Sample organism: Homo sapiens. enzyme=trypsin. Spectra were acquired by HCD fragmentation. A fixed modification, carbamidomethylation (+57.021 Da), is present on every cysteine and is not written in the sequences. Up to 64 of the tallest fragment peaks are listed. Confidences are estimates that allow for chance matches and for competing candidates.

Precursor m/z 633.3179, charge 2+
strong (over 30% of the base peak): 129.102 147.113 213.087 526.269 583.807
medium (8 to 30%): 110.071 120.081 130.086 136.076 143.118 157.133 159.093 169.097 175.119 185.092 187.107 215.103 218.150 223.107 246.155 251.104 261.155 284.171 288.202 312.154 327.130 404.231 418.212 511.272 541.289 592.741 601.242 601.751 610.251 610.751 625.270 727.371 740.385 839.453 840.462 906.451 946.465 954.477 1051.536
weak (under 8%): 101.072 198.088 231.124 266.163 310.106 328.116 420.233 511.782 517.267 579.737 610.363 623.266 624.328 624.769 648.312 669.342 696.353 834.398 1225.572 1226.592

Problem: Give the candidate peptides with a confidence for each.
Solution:
- VDPDVAQHWAK (prob. 0.99)

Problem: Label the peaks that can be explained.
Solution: y1 147.11 | y2 218.15 | y3 404.23 | y4 541.29 | y5 669.34 | y6 740.39 | y7 839.45 | y7++ 420.23 | y8 954.48 | y9 1051.54 | y9++ 526.27 | b2 215.10 | b3 312.15 | y1-H2O 129.10 | y1-NH3 130.09 | y9-H2O++ 517.27 | a2 187.11 | int DPD 328.12 | int PDVAQH 648.31 | imm. Q 101.07 | imm. H 110.07 | imm. W 159.09